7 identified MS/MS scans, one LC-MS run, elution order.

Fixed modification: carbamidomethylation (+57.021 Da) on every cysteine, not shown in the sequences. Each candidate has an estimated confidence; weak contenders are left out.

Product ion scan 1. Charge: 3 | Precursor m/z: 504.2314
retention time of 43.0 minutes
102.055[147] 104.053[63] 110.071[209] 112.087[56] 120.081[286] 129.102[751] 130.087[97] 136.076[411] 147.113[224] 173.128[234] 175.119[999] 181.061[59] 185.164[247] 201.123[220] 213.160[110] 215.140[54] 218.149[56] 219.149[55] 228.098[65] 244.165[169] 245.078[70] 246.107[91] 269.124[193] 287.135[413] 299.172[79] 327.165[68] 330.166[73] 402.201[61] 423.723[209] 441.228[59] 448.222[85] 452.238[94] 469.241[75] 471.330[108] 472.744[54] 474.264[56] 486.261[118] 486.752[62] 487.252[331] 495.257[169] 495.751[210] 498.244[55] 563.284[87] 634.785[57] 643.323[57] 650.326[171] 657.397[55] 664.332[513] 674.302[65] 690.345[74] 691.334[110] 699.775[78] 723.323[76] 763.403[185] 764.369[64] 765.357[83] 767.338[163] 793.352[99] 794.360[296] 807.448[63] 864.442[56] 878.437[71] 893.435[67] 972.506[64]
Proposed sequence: YDEMADEADPVKK
Chance of being right: 0.90
Alternatives: none
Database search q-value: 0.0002; Order not shown by the fragments: D2-M4, A5-E7, A8-D9, P10-K12
Identified fragments: 129.102 -> y1-H2O, 136.076 -> imm(Y), 147.113 -> y1, 102.055 -> imm(E), 471.330 -> y4, 130.087 -> y1-NH3, 674.302 -> y12++, 972.506 -> y9, 104.053 -> imm(M), 486.752 -> y9++, 657.397 -> y6

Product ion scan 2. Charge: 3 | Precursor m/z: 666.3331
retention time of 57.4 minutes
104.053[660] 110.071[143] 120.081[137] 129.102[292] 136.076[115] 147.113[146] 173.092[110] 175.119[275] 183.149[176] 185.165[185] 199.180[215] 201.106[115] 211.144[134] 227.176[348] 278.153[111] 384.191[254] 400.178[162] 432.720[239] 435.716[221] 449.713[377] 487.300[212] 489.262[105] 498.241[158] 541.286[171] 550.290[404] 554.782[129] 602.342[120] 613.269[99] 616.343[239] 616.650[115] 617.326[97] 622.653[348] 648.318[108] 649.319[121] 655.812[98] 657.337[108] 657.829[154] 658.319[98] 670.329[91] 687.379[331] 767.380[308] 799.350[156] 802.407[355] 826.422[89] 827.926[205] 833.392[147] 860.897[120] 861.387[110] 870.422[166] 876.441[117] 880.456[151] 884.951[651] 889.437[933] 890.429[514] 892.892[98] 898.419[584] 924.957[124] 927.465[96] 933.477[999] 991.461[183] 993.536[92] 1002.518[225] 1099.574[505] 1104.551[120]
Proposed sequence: MPNGNREVPLSDAEQAIR
Chance of being right: 0.99
Alternatives: none
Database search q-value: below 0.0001; Order not shown by the fragments: G4-E7, Q15-I17
Identified fragments: 933.477 -> y17++, 889.437 -> y8, 104.053 -> imm(M), 884.951 -> y16++, 898.419 -> b8, 1099.574 -> y10, 550.290 -> y10++, 449.713 -> b8++, 802.407 -> y7, 622.653 -> y17+++, 687.379 -> y6, 175.119 -> y1, 616.343 -> y5, 1002.518 -> y9, 487.300 -> y4, 827.926 -> y15++, 183.149 -> int PL-CO, 541.286 -> y10-H2O++, 870.422 -> a8, 400.178 -> b7++, 498.241 -> b9++, 799.350 -> b7, 211.144 -> int PL, 554.782 -> b10++, 924.957 -> y17-NH3++, 876.441 -> y16-NH3++, 201.106 -> a2, 655.812 -> b12++

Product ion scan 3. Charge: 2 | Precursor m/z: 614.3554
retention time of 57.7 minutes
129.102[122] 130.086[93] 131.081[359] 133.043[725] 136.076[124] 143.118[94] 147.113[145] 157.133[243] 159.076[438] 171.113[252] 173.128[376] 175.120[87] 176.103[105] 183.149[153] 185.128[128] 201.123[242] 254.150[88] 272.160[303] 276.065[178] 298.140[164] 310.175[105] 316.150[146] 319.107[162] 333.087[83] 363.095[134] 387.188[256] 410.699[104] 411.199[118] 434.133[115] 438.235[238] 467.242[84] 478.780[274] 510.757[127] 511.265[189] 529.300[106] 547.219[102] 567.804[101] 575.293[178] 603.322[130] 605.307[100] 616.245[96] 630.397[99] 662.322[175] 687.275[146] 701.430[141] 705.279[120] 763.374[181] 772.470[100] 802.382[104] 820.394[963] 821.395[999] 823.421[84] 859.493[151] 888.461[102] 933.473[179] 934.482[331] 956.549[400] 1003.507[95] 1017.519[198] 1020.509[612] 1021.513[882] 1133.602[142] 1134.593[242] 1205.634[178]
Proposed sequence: AVTPSAAAITAVR
Chance of being right: 0.99
Alternatives: none
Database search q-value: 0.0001; Order not shown by the fragments: A1-V2, A8-V12
Identified fragments: 956.549 -> y10, 272.160 -> b3, 478.780 -> y10++, 171.113 -> b2, 438.235 -> b5-H2O, 859.493 -> y9, 701.430 -> y7, 529.300 -> y11++, 772.470 -> y8, 630.397 -> y6, 143.118 -> a2, 254.150 -> b3-H2O, 175.120 -> y1
Apparently also in the isolation window: TGCDSLAISIGTSHGAYK (3+), giving 147.113 -> y1, 159.076 -> b2, 310.175 -> y2, 319.107 -> b3, 434.133 -> b4, 575.293 -> y5, 662.322 -> y6, 763.374 -> y7, 820.394 -> y8, 933.473 -> y9, 1020.509 -> y10, 1133.602 -> y11

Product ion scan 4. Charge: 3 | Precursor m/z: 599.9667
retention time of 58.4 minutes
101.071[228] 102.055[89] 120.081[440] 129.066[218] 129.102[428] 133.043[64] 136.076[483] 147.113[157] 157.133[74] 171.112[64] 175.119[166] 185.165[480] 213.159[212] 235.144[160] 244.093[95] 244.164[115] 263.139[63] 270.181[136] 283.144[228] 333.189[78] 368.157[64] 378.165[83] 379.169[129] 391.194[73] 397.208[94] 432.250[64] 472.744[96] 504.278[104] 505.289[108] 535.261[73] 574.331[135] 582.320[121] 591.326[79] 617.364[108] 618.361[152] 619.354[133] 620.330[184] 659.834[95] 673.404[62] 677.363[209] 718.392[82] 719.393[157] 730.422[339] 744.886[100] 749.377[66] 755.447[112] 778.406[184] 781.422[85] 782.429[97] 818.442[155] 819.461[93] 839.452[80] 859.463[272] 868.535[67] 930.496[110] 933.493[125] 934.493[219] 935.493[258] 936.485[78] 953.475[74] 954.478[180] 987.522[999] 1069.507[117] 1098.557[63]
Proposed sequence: VKELFCNETGFQTPK
Chance of being right: 0.90
Alternatives: none
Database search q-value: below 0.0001; Order not shown by the fragments: V1-F5, C6-E8, F11-T13
Identified fragments: 120.081 -> imm(F), 129.102 -> y1-H2O, 101.071 -> imm(Q), 677.363 -> y6, 620.330 -> y5, 778.406 -> y7, 147.113 -> y1, 244.164 -> y2, 617.364 -> b5, 102.055 -> imm(E), 133.043 -> imm(C(cam))
Apparently also in the isolation window: VLGAEGVQIGTR (2+), giving 175.119 -> y1, 213.159 -> b2, 270.181 -> b3, 333.189 -> y3, 574.331 -> y5, 730.422 -> y7, 859.463 -> y8, 930.496 -> y9, 987.522 -> y10

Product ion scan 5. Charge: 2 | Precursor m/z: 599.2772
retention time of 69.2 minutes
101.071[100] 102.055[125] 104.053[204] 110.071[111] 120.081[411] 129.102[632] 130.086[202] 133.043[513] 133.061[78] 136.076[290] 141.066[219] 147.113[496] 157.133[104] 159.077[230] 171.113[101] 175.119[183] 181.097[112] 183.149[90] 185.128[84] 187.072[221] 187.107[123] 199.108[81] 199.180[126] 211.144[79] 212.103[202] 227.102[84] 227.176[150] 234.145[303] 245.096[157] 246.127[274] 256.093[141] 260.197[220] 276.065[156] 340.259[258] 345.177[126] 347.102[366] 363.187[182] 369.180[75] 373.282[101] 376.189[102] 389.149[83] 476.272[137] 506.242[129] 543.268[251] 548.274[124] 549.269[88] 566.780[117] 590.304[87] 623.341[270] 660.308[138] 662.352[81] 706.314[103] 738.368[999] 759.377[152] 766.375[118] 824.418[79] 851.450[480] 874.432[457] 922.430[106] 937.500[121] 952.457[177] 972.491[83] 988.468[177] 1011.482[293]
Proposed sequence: ADCIDFLESK
Chance of being right: 0.99
Alternatives: none
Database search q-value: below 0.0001; Order not shown by the fragments: A1-D2
Identified fragments: 738.368 -> y6, 129.102 -> y1-H2O, 133.043 -> imm(C(cam)), 147.113 -> y1, 851.450 -> y7, 120.081 -> imm(F), 347.102 -> b3, 234.145 -> y2, 1011.482 -> y8, 623.341 -> y5, 159.077 -> a2, 187.072 -> b2, 130.086 -> y1-NH3, 363.187 -> y3, 476.272 -> y4, 506.242 -> y8++, 345.177 -> y3-H2O, 102.055 -> imm(E), 376.189 -> int IDF, 389.149 -> int DCI
Apparently also in the isolation window: LPNPDLSWEK (2+), giving 211.144 -> b2, 549.269 -> y4, 662.352 -> y5, 874.432 -> y7, 988.468 -> y8

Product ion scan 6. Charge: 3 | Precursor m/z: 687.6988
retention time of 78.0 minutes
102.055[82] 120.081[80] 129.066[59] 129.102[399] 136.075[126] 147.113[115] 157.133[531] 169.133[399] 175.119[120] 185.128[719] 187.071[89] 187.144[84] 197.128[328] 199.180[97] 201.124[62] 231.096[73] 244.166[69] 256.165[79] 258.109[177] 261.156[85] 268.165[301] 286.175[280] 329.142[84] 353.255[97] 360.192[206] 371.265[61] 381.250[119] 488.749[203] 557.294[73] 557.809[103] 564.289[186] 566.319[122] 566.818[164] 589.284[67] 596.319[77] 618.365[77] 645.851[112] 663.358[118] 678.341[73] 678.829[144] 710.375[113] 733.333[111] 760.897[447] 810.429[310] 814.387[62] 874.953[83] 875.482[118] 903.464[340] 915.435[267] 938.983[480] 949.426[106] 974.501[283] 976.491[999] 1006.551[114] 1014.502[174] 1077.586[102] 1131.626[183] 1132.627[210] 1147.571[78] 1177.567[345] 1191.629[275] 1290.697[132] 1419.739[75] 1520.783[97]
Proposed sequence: IAAGEVTEVNAMTRPFLNK
Chance of being right: 0.99
Alternatives: none
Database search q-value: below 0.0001; Order not shown by the fragments: M12-R14, P15-L17
Identified fragments: 185.128 -> b2, 157.133 -> a2, 938.983 -> y17++, 760.897 -> y13++, 129.102 -> y1-H2O, 903.464 -> y16++, 810.429 -> y14++, 974.501 -> y18++, 1191.629 -> y10, 258.109 -> int AGE, 1290.697 -> y11, 147.113 -> y1, 1006.551 -> y8, 710.375 -> y12++, 645.851 -> y11++, 1077.586 -> y9, 1520.783 -> y13, 261.156 -> y2, 874.953 -> y15++, 102.055 -> imm(E), 120.081 -> imm(F), 256.165 -> b3, 618.365 -> y5, 596.319 -> y10++, 1419.739 -> y12

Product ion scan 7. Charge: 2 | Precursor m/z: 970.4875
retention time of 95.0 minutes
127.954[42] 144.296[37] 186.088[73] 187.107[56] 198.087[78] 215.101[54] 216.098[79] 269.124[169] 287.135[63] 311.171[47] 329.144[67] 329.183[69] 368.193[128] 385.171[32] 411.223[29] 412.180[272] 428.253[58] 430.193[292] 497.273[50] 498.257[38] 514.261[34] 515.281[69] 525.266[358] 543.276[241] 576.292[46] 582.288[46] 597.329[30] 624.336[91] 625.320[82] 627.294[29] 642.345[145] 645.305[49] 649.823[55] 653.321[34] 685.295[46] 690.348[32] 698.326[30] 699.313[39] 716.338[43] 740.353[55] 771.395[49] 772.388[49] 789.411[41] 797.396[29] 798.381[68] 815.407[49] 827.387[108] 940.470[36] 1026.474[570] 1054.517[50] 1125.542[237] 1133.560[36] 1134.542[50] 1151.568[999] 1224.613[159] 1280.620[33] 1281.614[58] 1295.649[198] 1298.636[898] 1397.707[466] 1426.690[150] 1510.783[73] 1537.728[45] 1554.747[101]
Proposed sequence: DVNTLVFPNLSSANSAYK
Chance of being right: 0.99
Alternatives: none
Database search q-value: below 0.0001; Order not shown by the fragments: D1-V2, N14-K18
Identified fragments: 1151.568 -> y11, 1298.636 -> y12, 1397.707 -> y13, 525.266 -> b5-H2O, 430.193 -> b4, 412.180 -> b4-H2O, 543.276 -> b5, 642.345 -> b6, 827.387 -> y8, 624.336 -> b6-H2O, 625.320 -> b6-NH3, 216.098 -> int NT, 198.087 -> int NT-H2O, 1510.783 -> y14, 329.183 -> int NTL, 515.281 -> a5, 329.144 -> b3, 428.253 -> int VNTL, 1281.614 -> y12-NH3, 187.107 -> a2, 649.823 -> y12++, 740.353 -> y7, 215.101 -> b2, 1054.517 -> y10, 1134.542 -> y11-NH3, 771.395 -> b7-H2O, 772.388 -> b7-NH3, 311.171 -> int NTL-H2O, 582.288 -> y5, 576.292 -> y11++, 789.411 -> b7, 940.470 -> y9, 1133.560 -> y11-H2O, 653.321 -> y6, 1280.620 -> y12-H2O, 690.348 -> y13-H2O++
Apparently also in the isolation window: NATVQMAVVPMLCGSSFK (2+), giving 186.088 -> b2, 287.135 -> b3, 514.261 -> b5, 645.305 -> b6, 685.295 -> y6, 716.338 -> b7, 798.381 -> y7, 815.407 -> b8, 1026.474 -> y9, 1125.542 -> y10, 1224.613 -> y11, 1295.649 -> y12, 1426.690 -> y13, 1554.747 -> y14

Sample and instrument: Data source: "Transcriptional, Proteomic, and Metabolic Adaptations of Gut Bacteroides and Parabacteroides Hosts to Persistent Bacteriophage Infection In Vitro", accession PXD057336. The peptides come from proteins digested with trypsin. Note that the data were acquired on Orbitrap Exploris 480 with HCD fragmentation.